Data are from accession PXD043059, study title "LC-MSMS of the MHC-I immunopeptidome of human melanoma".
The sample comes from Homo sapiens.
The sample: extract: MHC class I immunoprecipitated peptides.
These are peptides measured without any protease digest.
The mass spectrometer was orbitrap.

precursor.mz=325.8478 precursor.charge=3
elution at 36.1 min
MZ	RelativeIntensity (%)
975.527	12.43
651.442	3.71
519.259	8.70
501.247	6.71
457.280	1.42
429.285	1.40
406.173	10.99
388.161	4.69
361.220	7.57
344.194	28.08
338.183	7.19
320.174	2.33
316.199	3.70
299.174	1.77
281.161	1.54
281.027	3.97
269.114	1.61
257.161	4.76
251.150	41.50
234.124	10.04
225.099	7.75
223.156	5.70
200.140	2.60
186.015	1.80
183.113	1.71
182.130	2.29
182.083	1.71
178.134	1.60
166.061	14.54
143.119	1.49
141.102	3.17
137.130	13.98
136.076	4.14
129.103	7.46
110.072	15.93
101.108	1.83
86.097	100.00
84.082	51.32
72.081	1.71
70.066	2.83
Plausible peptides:
1. KASGIIHSY: 99%
Precursor mass error: +3.1 ppm | Share of listed intensity explained: 80% | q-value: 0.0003 | Source protein: Cytosolic carboxypeptidase-like protein 5 (AGBL5, Q8NDL9) | Order taken from the database: K1-A2, S3-G4
Explained peaks: Imm-K-NH3 (84.082); Imm-L/I (86.097); a1+ (101.108); Imm-H (110.072); Imm-Y (136.076); y1+ (182.083); b2-H2O+ (182.130); b2-NH3+ (183.113); b2+ (200.140); internal-IH-CO (223.156); internal-HS (225.099); internal-IH (251.150); y2+ (269.114); a4+ (316.199); precursor-NH3+++ (320.174); internal-IHS (338.183); b4+ (344.194); y3-H2O+ (388.161); y3+ (406.173); a5+ (429.285); b5+ (457.280); y4-H2O+ (501.247); y4+ (519.259); precursor+ (975.527)